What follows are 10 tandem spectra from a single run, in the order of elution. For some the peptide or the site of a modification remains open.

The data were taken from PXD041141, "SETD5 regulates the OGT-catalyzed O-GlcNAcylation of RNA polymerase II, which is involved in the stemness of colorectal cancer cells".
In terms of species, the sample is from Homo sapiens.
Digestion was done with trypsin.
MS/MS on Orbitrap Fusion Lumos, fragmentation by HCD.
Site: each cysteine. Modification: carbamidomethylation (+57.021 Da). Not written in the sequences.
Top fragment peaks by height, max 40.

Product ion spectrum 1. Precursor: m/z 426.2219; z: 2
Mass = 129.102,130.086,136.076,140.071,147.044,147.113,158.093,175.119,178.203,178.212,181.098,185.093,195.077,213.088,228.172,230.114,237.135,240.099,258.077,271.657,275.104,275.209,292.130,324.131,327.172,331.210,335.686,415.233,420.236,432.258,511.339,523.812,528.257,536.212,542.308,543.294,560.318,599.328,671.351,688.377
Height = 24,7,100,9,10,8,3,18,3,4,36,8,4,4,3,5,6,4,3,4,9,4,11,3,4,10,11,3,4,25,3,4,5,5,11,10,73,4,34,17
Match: YQQTGVR
Reliability: 0.99
Mods: none
Monoisotopic mass: 850.4297 Da
Backbone bonds with an ion: 5 of 6
Species: Homo sapiens
Identified fragments: 175.12 [y1 +R], 331.21 [y3 +GV], 432.26 [y4 +T], 560.32 [y5 +Q], 688.38 [y6 +Q], 292.13 [b2 +YQ], 158.09 [y1-NH3], 415.23 [y4-NH3], 542.31 [y5-H2O], 543.29 [y5-NH3], 271.66 [y5-H2O++], 671.35 [y6-NH3], 335.69 [y6-H2O++], 275.10 [b2-NH3], 230.11 [int(QT)], 136.08 [Y immonium]

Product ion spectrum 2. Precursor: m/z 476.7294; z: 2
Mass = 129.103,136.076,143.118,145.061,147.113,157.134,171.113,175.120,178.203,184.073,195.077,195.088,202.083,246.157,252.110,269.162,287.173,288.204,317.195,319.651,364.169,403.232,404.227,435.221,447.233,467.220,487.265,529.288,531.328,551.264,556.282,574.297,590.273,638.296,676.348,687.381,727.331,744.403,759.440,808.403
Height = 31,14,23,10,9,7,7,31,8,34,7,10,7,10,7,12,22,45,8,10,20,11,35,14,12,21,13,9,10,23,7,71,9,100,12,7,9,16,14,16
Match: GSGLSM(ox)SAAR
Reliability: 0.99
Mods: oxidation on M6
Monoisotopic mass: 951.4444 Da
Backbone bonds with an ion: 8 of 9
Species: Homo sapiens
Identified fragments: 175.12 [y1 +R], 246.16 [y2 +A], 317.20 [y3 +A], 404.23 [y4 +S], 551.26 [y5 +M(ox)], 638.30 [y6 +S], 319.65 [y6++], 808.40 [y8 +GL], 145.06 [b2 +GS], 202.08 [b3 +G], 487.27 [y5-CH4SO], 574.30 [y6-CH4SO], 687.38 [y7-CH4SO], 744.40 [y8-CH4SO], 184.07 [b3-H2O]

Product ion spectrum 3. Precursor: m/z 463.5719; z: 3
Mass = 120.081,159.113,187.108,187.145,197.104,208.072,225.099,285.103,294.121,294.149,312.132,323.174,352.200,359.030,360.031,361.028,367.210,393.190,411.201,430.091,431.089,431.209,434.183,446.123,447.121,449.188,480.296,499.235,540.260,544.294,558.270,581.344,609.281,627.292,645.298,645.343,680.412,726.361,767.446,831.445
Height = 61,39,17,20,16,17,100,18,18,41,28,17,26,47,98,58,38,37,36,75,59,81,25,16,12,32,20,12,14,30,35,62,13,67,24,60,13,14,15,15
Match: SHSVFSVTIHM(ox)K
Reliability: 0.99
Mods: oxidation on M11
Monoisotopic mass: 1387.6918 Da
Backbone bonds with an ion: 9 of 11
Species: Homo sapiens
Identified fragments: 294.15 [y2 +M(ox)K], 431.21 [y3 +H], 544.29 [y4 +I], 645.34 [y5 +T], 323.17 [y5++], 831.45 [y7 +SV], 225.10 [b2 +SH], 312.13 [b3 +S], 411.20 [b4 +V], 558.27 [b5 +F], 645.30 [b6 +S], 367.21 [y3-CH4SO], 480.30 [y4-CH4SO], 581.34 [y5-CH4SO], 680.41 [y6-CH4SO], 767.45 [y7-CH4SO], 294.12 [b3-H2O], 393.19 [b4-H2O], 540.26 [b5-H2O], 627.29 [b6-H2O], 726.36 [b7-H2O], 197.10 [a2], 159.11 [int(SV-CO)], 187.11 [int(SV)], 285.10 [int(HM(ox))], 352.20 [int(TIH)], 499.24 [int(TIHM(ox))], 120.08 [F immonium]

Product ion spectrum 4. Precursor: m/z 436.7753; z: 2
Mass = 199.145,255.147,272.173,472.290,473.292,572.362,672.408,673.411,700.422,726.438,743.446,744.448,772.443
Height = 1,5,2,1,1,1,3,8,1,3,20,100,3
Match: KPRSRTK
Reliability: 0.80
Identified fragments: 744.45 [y6], 726.44 [b6], 473.29 [y4-H2O]

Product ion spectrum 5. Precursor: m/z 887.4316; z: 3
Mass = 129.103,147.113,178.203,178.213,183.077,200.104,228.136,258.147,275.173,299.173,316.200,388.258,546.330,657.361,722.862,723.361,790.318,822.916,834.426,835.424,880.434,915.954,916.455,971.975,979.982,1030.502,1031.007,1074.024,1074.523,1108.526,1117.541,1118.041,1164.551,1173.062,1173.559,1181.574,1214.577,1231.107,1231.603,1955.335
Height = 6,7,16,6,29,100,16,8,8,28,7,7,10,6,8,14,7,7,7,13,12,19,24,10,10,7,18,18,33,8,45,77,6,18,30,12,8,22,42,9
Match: AQVQSSTQADEDQIRAEQEASLQK
Reliability: 0.99
Mods: none
Monoisotopic mass: 2659.2685 Da
Backbone bonds with an ion: 13 of 23
Species: Homo sapiens
Identified fragments: 147.11 [y1 +K], 275.17 [y2 +Q], 388.26 [y3 +L], 546.33 [y5 +AS], 822.92 [y14++], 880.43 [y15++ +D], 915.95 [y16++ +A], 979.98 [y17++ +Q], 1030.50 [y18++ +T], 1074.02 [y19++ +S], 1117.54 [y20++ +S], 1181.57 [y21++ +Q], 1231.11 [y22++ +V], 200.10 [b2 +AQ], 299.17 [b3 +V], 129.10 [y1-H2O], 258.15 [y2-NH3], 657.36 [y6-H2O], 1108.53 [y20-H2O++], 1173.06 [y21-NH3++], 183.08 [b2-NH3], 228.14 [int(QV)], 916.46 [y16++ 13C], 1074.52 [y19++ 13C], 1118.04 [y20++ 13C], 1173.56 [y21-NH3++ 13C], 1231.60 [y22++ 13C]

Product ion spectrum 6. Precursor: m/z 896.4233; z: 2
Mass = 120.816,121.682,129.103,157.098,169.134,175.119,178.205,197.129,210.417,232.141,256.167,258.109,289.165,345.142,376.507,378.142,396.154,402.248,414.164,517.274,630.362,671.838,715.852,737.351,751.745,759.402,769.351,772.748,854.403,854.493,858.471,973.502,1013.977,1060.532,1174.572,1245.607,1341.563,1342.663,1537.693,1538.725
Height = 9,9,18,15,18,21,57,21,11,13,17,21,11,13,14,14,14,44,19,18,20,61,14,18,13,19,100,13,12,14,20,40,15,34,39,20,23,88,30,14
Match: TSSSSPANSDVEIDGIGR
Reliability: 0.99
Mods: none
Monoisotopic mass: 1790.8282 Da
Backbone bonds with an ion: 12 of 17
Species: Homo sapiens
Identified fragments: 175.12 [y1 +R], 232.14 [y2 +G], 402.25 [y4 +GI], 517.27 [y5 +D], 630.36 [y6 +I], 759.40 [y7 +E], 858.47 [y8 +V], 973.50 [y9 +D], 1060.53 [y10 +S], 1174.57 [y11 +N], 1245.61 [y12 +A], 1342.66 [y13 +P], 671.84 [y13++], 258.11 [b3-H2O], 345.14 [b4-H2O]

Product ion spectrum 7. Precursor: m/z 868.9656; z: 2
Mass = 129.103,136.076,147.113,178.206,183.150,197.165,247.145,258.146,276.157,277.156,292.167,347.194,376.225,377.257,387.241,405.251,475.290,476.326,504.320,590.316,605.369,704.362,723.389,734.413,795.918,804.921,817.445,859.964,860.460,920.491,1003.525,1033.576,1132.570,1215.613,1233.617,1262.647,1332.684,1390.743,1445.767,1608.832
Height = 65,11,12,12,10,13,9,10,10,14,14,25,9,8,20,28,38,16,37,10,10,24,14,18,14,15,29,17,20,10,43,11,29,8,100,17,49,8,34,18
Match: KYLVTEWLNDKAEK
Reliability: 0.99
Mods: none
Monoisotopic mass: 1735.9145 Da
Backbone bonds with an ion: 13 of 13
Species: Homo sapiens
Identified fragments: 147.11 [y1 +K], 276.16 [y2 +E], 347.19 [y3 +A], 475.29 [y4 +K], 590.32 [y5 +D], 704.36 [y6 +N], 817.45 [y7 +L], 1003.53 [y8 +W], 1132.57 [y9 +E], 1233.62 [y10 +T], 1332.68 [y11 +V], 1445.77 [y12 +L], 723.39 [y12++], 1608.83 [y13 +Y], 804.92 [y13++], 292.17 [b2 +KY], 405.25 [b3 +L], 504.32 [b4 +V], 605.37 [b5 +T], 734.41 [b6 +E], 920.49 [b7 +W], 1033.58 [b8 +L], 1262.65 [b10 +ND], 1390.74 [b11 +K], 795.92 [b13++ +AE], 129.10 [y1-H2O], 258.15 [y2-H2O], 1215.61 [y10-H2O], 387.24 [b3-H2O], 377.26 [a3], 476.33 [a4], 859.96 [p-H2O++], 860.46 [p-NH3++], 277.16 [int(YL)], 376.23 [int(YLV)], 136.08 [Y immonium]

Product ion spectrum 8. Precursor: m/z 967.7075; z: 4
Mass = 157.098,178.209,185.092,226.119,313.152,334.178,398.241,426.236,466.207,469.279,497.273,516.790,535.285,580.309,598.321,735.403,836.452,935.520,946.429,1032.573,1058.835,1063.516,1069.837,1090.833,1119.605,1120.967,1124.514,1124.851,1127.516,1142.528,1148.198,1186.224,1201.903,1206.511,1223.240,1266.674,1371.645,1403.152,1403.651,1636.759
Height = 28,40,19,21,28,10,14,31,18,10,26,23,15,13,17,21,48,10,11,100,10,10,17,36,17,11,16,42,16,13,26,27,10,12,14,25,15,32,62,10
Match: SPQLATPGSSHPGEEECRNGYSLM(ox)FSPVTSLTTASR
Reliability: 0.90
Mods: oxidation on M24
Monoisotopic mass: 3866.7840 Da
Backbone bonds with an ion: 13 of 35
Species: Homo sapiens
Identified fragments: 535.29 [y5], 735.40 [y7 +SL], 836.45 [y8 +T], 935.52 [y9 +V], 1032.57 [y10 +P], 516.79 [y10++], 1119.61 [y11 +S], 1266.67 [y12 +F], 1403.15 [y25++], 1090.83 [y30+++], 1124.51 [y31+++ +T], 1148.20 [y32+++ +A], 185.09 [b2 +SP], 313.15 [b3 +Q], 426.24 [b4 +L], 497.27 [b5 +A], 598.32 [b6 +T], 1063.52 [b11], 580.31 [b6-H2O], 157.10 [a2], 398.24 [a4], 469.28 [a5], 226.12 [int(PQ)], 466.21 [int(PGSSH)], 1124.85 [y31+++ 13C], 1403.65 [y25++ 13C]

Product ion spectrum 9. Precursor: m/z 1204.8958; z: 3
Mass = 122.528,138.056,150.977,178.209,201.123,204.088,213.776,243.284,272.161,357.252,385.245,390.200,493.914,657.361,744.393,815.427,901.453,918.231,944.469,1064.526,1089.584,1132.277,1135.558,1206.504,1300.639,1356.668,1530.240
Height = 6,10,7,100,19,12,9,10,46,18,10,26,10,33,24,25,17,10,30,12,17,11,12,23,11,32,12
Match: SIAIPLGVTTSDTSYSDM(ox)AAGSDPESVEASPAVNEK
Reliability: 0.90
Mods: oxidation on M18
Monoisotopic mass: 3611.6672 Da
Backbone bonds with an ion: 9 of 35
Species: Homo sapiens
Identified fragments: 390.20 [y3 +NEK], 657.36 [y6 +PAV], 744.39 [y7 +S], 815.43 [y8 +A], 944.47 [y9 +E], 1356.67 [y13], 201.12 [b2 +SI], 272.16 [b3 +A], 385.25 [b4 +I], 357.25 [a4]

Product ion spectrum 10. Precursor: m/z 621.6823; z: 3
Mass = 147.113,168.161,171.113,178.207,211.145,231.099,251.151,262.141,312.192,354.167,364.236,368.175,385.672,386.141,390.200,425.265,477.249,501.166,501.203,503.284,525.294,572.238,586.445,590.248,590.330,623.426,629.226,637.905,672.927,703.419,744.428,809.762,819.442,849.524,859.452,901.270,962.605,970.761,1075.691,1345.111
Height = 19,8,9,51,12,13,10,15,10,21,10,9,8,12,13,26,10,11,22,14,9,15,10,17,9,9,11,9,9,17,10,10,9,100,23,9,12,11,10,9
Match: EELM(ox)APTLLPELHLLK
Reliability: 0.90
Mods: oxidation on M4
Monoisotopic mass: 1862.0223 Da
Backbone bonds with an ion: 6 of 15
Species: Homo sapiens
Identified fragments: 147.11 [y1 +K], 623.43 [y5], 849.52 [y7 +PE], 425.27 [y7++], 962.61 [y8 +L], 1075.69 [y9 +L], 590.25 [b5], 354.17 [b3-H2O], 501.20 [b4-H2O], 572.24 [b5-H2O], 231.10 [a2], 211.15 [int(LP)], 251.15 [int(LH)], 312.19 [int(PTL)], 364.24 [int(LHL)], 477.25 [int(PELH)], 590.33 [int(PELHL)], 703.42 [int(PELHLL)]